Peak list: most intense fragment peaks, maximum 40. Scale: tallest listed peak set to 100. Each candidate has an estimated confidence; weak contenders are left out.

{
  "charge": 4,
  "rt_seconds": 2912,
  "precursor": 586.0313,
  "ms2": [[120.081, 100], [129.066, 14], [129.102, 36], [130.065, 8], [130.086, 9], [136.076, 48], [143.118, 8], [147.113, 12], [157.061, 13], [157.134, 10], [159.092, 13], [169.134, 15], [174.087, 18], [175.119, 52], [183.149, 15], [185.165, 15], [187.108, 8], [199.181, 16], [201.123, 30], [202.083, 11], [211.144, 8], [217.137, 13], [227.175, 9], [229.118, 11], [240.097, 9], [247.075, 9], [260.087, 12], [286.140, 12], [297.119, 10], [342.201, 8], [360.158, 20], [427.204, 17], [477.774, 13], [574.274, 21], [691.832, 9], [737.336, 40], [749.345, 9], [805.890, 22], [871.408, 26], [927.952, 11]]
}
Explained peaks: y1 +R = 175.119, y3 +HD = 427.204, y4 +F = 574.274, y5 +Y = 737.336, y10 2+ = 691.832, y11 2+ +D = 749.345, y12 2+ +I = 805.890, y13 2+ +M = 871.408, y14 2+ +L = 927.952, b2 +NS = 202.083, a2 = 174.087, int. LL-CO = 199.181, int. DL-CO = 201.123, int. LL = 227.175, int. DL = 229.118, int. SGD = 260.087, int. GDL = 286.140, int. DLL = 342.201, int. MID = 360.158, Imm-F = 120.081, Imm-Y = 136.076
Sequence: NSGDLLMIDRENFVYFHDR
Assignment confidence: 99%
Monoisotopic mass: 2340.0957 Da; Error: +0.2 ppm; Share of listed intensity explained: 68%; Protein match: Long-chain fatty acid transport protein 2 (Slc27a2, O35488); Organism: Mus musculus; Precursor neutral mass: 2340.096 Da; Specificity: one end was not made by the enzyme; Residues the ladder does not order: N1-S2, G3-L5, R10-V14, H17-D18

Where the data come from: Taxon: Mus musculus. Kidney mitochondrial membranes (20 µg) digested with trypsin in 0.5% deoxycholate for 48 h; deoxycholate removed by ethyl acetate extraction; nano C18 reverse-phase LC, 84 min gradient; Q Exactive Plus, HCD top-10 DDA, label-free. Sample details: material: kidney mitochondrial membranes; genotype: wild type; health: healthy; time: age 4-5 weeks. Proteolysis: trypsin. Ion dissociation was performed by HCD.